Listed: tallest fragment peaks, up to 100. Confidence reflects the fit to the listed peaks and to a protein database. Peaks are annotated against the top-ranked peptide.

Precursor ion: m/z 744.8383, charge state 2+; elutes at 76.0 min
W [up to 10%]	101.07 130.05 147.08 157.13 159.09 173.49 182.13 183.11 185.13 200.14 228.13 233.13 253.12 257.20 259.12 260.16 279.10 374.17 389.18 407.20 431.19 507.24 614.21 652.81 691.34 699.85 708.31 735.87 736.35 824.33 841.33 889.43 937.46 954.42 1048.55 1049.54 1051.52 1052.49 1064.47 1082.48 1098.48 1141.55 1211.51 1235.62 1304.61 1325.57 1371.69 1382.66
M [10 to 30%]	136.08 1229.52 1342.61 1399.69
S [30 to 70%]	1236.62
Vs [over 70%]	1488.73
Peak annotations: {"y1": 147.08, "y2": 260.16, "y3": 407.20, "y9": 1098.48, "b2": 228.13, "b7": 841.33, "b8": 954.42, "b9": 1082.48, "b10": 1229.52, "b11": 1342.61, "y1-NH3": 130.05, "y3-H2O": 389.18, "b3-NH3": 374.17, "b4-NH3": 431.19, "b6-H2O": 708.31, "b9-H2O": 1064.47, "b10-H2O": 1211.51, "b11-NH3": 1325.57, "a1": 101.07, "a2": 200.14, "immonium Y": 136.08}
Candidate: QVYGYDDLQM[Oxidation]LQ (prob. 99%)
Mods: oxidation on M10; Chemical formula: C65H97N15O23S; Calculated monoisotopic mass: 1487.6602 Da; Precursor error: +1.2 ppm; Precursor neutral mass: 1487.662 Da; Order taken from the database: Q1-V2, G4-D7

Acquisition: Species: Homo sapiens. Experimental condition: run type: fraction series; strain: SK-N-MC expressing HLA-A*02:01; material: cells; health: Ewing sarcoma; treatment: untreated; extract: HLA class I peptides (bb7.2 immunoprecipitation); fraction: 4. No protease was added before measurement. MS used: Orbitrap Fusion.